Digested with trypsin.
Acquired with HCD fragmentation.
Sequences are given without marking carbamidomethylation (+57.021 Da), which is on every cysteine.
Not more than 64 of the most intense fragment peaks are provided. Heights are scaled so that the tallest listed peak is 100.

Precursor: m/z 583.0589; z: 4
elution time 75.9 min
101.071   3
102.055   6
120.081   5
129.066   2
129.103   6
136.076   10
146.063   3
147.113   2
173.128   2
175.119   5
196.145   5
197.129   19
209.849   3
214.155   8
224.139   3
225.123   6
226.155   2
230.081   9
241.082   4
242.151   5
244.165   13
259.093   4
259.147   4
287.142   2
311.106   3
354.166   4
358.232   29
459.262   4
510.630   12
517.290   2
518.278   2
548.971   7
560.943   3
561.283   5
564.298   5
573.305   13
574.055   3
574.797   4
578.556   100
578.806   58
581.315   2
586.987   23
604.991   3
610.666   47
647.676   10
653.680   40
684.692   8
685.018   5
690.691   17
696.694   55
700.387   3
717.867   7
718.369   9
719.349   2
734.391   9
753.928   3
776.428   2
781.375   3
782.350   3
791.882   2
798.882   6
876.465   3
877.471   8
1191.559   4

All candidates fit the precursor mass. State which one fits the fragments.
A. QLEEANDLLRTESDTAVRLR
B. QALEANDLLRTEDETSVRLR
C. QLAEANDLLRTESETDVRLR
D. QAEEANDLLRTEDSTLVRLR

Answer: A
In terms of matched b and y ions, the counts are 11 for A, 2 for B, 4 for C and 2 for D.

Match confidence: 99%
Labelled peaks:
175.119	y1
358.232	y6^2
459.262	y8^2
510.630	y13^3
548.971	y14^3
586.987	y15^3
610.666	y16^3
653.680	y17^3
696.694	y18^3
734.391	y19^3
242.151	b2
700.387	y12-NH3^2
224.139	b2-H2O
225.123	b2-NH3
354.166	b3-NH3
798.882	b14-H2O^2
101.071	a1
214.155	a2
578.556	p-H2O^4
578.806	p-NH3^4
241.082	internal-EE-H2O
259.093	internal-EE
102.055	immonium E